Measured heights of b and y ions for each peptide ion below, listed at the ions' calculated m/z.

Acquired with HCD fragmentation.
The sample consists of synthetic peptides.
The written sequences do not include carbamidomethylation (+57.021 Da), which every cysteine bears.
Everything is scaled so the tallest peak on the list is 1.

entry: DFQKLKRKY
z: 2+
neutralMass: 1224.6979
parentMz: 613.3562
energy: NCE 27
peaks:
- [522.819, 1.00, "b8++"]
- [555.843, 0.89, "y8++"]
- [707.456, 0.35, "y5"]
- [835.551, 0.25, "y6"]
- [482.309, 0.21, "y7++"]
- [182.081, 0.21, "y1"]
- [594.372, 0.21, "y4"]
- [466.277, 0.15, "y3"]
- [310.176, 0.11, "y2"]
- [391.161, 0.11, "b3"]
- [632.340, 0.10, "b5"]
- [263.103, 0.09, "b2"]
- [418.279, 0.06, "y6++"]
- [963.610, 0.05, "y7"]
- [916.536, 0.05, "b7"]
- [760.435, 0.03, "b6"]
- [519.256, 0.03, "b4"]

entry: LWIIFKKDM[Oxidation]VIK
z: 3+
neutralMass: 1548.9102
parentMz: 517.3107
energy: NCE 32
peaks:
- [300.171, 1.00, "b2"]
- [625.881, 0.91, "y10++"]
- [569.339, 0.61, "y9++"]
- [512.797, 0.59, "y8++"]
- [1024.586, 0.50, "y8"]
- [718.920, 0.49, "y11++"]
- [749.423, 0.34, "y6"]
- [147.113, 0.28, "y1"]
- [877.518, 0.22, "y7"]
- [621.328, 0.20, "y5"]
- [1137.670, 0.20, "y9"]
- [260.197, 0.18, "y2"]
- [413.255, 0.16, "b3"]
- [439.262, 0.09, "y7++"]
- [506.301, 0.09, "y4"]

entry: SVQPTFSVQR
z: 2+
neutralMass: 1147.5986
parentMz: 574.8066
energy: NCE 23
peaks:
- [834.447, 1.00, "y7"]
- [315.166, 0.30, "b3"]
- [481.756, 0.25, "y8++"]
- [187.108, 0.18, "b2"]
- [962.505, 0.10, "y8"]
- [417.727, 0.09, "y7++"]
- [489.278, 0.08, "y4"]
- [636.346, 0.03, "y5"]
- [175.119, 0.02, "y1"]
- [737.394, 0.02, "y6"]
- [402.246, 0.02, "y3"]
- [369.201, 0.02, "y6++"]
- [303.178, 0.02, "y2"]
- [660.335, 0.01, "b6"]

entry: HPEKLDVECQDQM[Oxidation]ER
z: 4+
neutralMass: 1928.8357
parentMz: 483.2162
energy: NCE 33
peaks:
- [451.197, 1.00, "y3"]
- [579.255, 0.91, "y4"]
- [474.743, 0.86, "b8++"]
- [304.162, 0.80, "y2"]
- [554.758, 0.75, "b9++"]
- [175.119, 0.69, "y1"]
- [235.119, 0.53, "b2"]
- [694.282, 0.53, "y5"]
- [676.301, 0.50, "b11++"]
- [410.222, 0.49, "b7++"]
- [364.162, 0.42, "b3"]
- [360.687, 0.28, "b6++"]
- [948.479, 0.25, "b8"]
- [720.367, 0.24, "b6"]
- [618.788, 0.22, "b10++"]
- [492.257, 0.14, "b4"]

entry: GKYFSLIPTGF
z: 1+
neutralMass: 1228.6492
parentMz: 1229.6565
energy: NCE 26
peaks:
- [809.456, 1.00, "b7"]
- [696.372, 0.16, "b6"]
- [421.208, 0.09, "y4"]
- [534.292, 0.05, "y5"]
- [1007.556, 0.03, "b9"]
- [1064.578, 0.03, "b10"]
- [496.255, 0.03, "b4"]
- [583.287, 0.03, "b5"]
- [906.508, 0.02, "b8"]
- [734.408, 0.01, "y7"]
- [349.187, 0.01, "b3"]
- [186.124, 0.01, "b2"]
- [881.477, 0.01, "y8"]
- [647.376, 0.01, "y6"]
- [1044.540, 0.01, "y9"]

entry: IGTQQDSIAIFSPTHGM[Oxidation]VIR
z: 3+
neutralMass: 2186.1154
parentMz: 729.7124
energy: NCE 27
peaks:
- [894.459, 1.00, "y16++"]
- [830.430, 0.92, "y15++"]
- [672.858, 0.75, "y12++"]
- [926.488, 0.70, "y8"]
- [580.798, 0.53, "y10++"]
- [463.747, 0.51, "y8++"]
- [772.916, 0.43, "y14++"]
- [1037.523, 0.42, "y19++"]
- [729.400, 0.39, "y13++"]
- [1013.520, 0.37, "y9"]
- [1160.588, 0.35, "y10"]
- [507.263, 0.35, "y9++"]
- [637.340, 0.30, "y11++"]
- [958.488, 0.26, "y17++"]
- [950.467, 0.23, "b18++"]
- [914.458, 0.21, "b9"]
- [171.113, 0.21, "b2"]
- [272.160, 0.18, "b3"]
- [400.219, 0.16, "b4"]
- [591.328, 0.16, "y5"]
- [1009.012, 0.15, "y18++"]
- [728.387, 0.13, "y6"]
- [175.119, 0.12, "y1"]
- [1344.709, 0.12, "y12"]
- [364.697, 0.11, "y6++"]
- [1273.672, 0.11, "y11"]
- [1027.542, 0.11, "b10"]
- [528.278, 0.10, "b5"]
- [643.305, 0.10, "b6"]
- [829.435, 0.06, "y7"]
- [843.421, 0.06, "b8"]
- [387.271, 0.03, "y3"]
- [1174.610, 0.03, "b11"]
- [288.203, 0.02, "y2"]
- [1596.802, 0.02, "b15"]

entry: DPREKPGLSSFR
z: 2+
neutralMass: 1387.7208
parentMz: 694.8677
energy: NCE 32
peaks:
- [637.354, 1.00, "y11++"]
- [763.410, 0.01, "y7"]
- [1020.547, 0.01, "y9"]
- [175.119, 0.01, "y1"]
- [891.505, 0.01, "y8"]
- [588.828, 0.01, "y10++"]
- [666.357, 0.01, "y6"]
- [322.187, 0.01, "y2"]
- [609.336, 0.01, "y5"]
- [409.219, 0.01, "y3"]
- [1214.616, 0.01, "b11"]
- [496.251, 0.01, "y4"]

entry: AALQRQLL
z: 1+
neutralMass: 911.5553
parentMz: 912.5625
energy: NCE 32
peaks:
- [540.325, 1.00, "b5"]
- [781.468, 0.33, "b7"]
- [668.384, 0.30, "b6"]
- [256.166, 0.25, "b3"]
- [384.224, 0.22, "b4"]
- [529.346, 0.13, "y4"]
- [657.404, 0.08, "y5"]

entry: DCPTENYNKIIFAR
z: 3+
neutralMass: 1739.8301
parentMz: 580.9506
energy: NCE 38
peaks:
- [175.119, 1.00, "y1"]
- [506.309, 0.60, "y4"]
- [619.393, 0.42, "y5"]
- [861.531, 0.36, "y7"]
- [393.224, 0.31, "y3"]
- [733.394, 0.23, "y12++"]
- [276.065, 0.21, "b2"]
- [1138.637, 0.21, "y9"]
- [1024.594, 0.19, "y8"]
- [747.488, 0.18, "y6"]
- [634.343, 0.14, "y10++"]
- [1267.679, 0.13, "y10"]
- [246.156, 0.13, "y2"]
- [1368.727, 0.13, "y11"]
- [684.867, 0.10, "y11++"]
- [569.822, 0.09, "y9++"]

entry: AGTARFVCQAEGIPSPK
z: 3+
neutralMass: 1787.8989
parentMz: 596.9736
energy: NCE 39
peaks:
- [244.166, 1.00, "y2"]
- [428.250, 0.86, "y4"]
- [703.389, 0.34, "b7"]
- [598.356, 0.27, "y6"]
- [727.398, 0.22, "y7"]
- [457.252, 0.19, "b5"]
- [331.198, 0.19, "y3"]
- [604.320, 0.17, "b6"]
- [798.436, 0.16, "y8"]
- [863.419, 0.15, "b8"]
- [147.113, 0.12, "y1"]
- [230.114, 0.08, "b3"]
- [129.066, 0.08, "b2"]
- [991.478, 0.07, "b9"]
- [541.334, 0.05, "y5"]
- [432.213, 0.05, "b8++"]
- [1248.579, 0.03, "b12"]
- [926.494, 0.02, "y9"]
- [214.629, 0.02, "y4++"]
- [352.198, 0.02, "b7++"]
- [496.243, 0.02, "b9++"]
- [780.404, 0.02, "y14++"]
- [301.151, 0.02, "b4"]
- [531.761, 0.02, "b10++"]
- [1062.515, 0.01, "b10"]
- [830.927, 0.01, "y15++"]
- [1086.525, 0.01, "y10"]
- [229.130, 0.01, "b5++"]
- [1191.557, 0.01, "b11"]
- [859.438, 0.01, "y16++"]
- [744.885, 0.01, "y13++"]

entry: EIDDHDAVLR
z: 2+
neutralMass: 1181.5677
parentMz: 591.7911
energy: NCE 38
peaks:
- [573.336, 1.00, "y5"]
- [458.309, 0.96, "y4"]
- [710.394, 0.60, "y6"]
- [175.119, 0.57, "y1"]
- [355.701, 0.54, "y6++"]
- [940.448, 0.51, "y8"]
- [470.728, 0.31, "y8++"]
- [413.214, 0.22, "y7++"]
- [825.421, 0.21, "y7"]
- [288.203, 0.19, "y2"]
- [387.271, 0.16, "y3"]
- [527.270, 0.09, "y9++"]
- [243.134, 0.04, "b2"]
- [725.274, 0.04, "b6"]
- [796.311, 0.04, "b7"]
- [610.247, 0.03, "b5"]
- [895.379, 0.02, "b8"]
- [1053.532, 0.02, "y9"]
- [473.188, 0.01, "b4"]
- [358.161, 0.01, "b3"]

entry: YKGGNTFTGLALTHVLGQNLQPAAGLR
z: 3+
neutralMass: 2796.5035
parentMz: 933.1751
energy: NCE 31
peaks:
- [584.352, 1.00, "y6"]
- [1237.701, 0.99, "y12"]
- [1124.617, 0.94, "y11"]
- [731.378, 0.43, "b14++"]
- [292.166, 0.41, "b2"]
- [1253.680, 0.40, "y25++"]
- [780.912, 0.38, "b15++"]
- [712.410, 0.30, "y7"]
- [1336.770, 0.30, "y13"]
- [939.537, 0.29, "y9"]
- [825.494, 0.21, "y8"]
- [837.454, 0.21, "b16++"]
- [136.074, 0.20, "imm Y"]
- [1324.690, 0.20, "b13"]
- [1067.596, 0.18, "y10"]
- [175.119, 0.18, "y1"]
- [737.418, 0.18, "y14++"]
- [1107.587, 0.17, "b21++"]
- [1473.828, 0.13, "y14"]
- [1015.579, 0.13, "y20++"]
- [345.224, 0.13, "y3"]
- [1110.558, 0.12, "b11"]
- [1089.113, 0.11, "y21++"]
- [1574.876, 0.10, "y15"]
- [869.415, 0.10, "b8"]
- [965.055, 0.09, "y19++"]
- [1223.642, 0.09, "b12"]
- [520.251, 0.08, "b5"]
- [880.002, 0.08, "y17++"]
- [787.942, 0.08, "y15++"]
- [1139.637, 0.08, "y22++"]
- [1039.521, 0.08, "b10"]
- [621.299, 0.08, "b6"]
- [349.187, 0.07, "b3"]
- [987.016, 0.07, "b19++"]
- [487.299, 0.06, "y5"]
- [768.367, 0.06, "b7"]
- [1043.558, 0.06, "b20++"]
- [416.262, 0.06, "y4"]
- [865.965, 0.06, "b17++"]
- [1225.169, 0.06, "y24++"]
- [929.994, 0.06, "b18++"]
- [1461.749, 0.03, "b14"]
- [1196.658, 0.03, "y23++"]
- [1687.960, 0.03, "y16"]
- [406.208, 0.03, "b4"]
- [936.544, 0.03, "y18++"]
- [555.783, 0.03, "b11++"]
- [662.848, 0.03, "b13++"]
- [1758.997, 0.03, "y17"]
- [288.203, 0.02, "y2"]
- [619.354, 0.02, "y12++"]